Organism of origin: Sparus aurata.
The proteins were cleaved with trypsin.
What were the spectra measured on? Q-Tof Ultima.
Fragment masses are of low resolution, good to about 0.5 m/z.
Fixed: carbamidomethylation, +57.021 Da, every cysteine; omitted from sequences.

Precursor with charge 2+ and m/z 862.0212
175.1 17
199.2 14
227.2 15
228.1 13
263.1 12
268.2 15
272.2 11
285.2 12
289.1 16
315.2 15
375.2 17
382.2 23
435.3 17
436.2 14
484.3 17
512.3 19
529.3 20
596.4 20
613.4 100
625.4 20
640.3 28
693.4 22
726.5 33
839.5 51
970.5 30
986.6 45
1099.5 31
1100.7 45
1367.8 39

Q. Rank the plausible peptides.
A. ILEPGLNFLIPLLDR (0.99)

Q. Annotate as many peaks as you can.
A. y5 (613.4); y7 (839.5); y8 (986.6); y9 (1100.7); y12 (1367.8); y6 (726.5); y5-NH3 (596.4); y1 (175.1); b4-H2O (435.3); b2 (227.2); a2 (199.2); y2-H2O (272.2)

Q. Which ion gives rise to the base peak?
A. m/z 613.4 is assigned as y5, that is, the last 5 residues (PLLDR), charge 1+.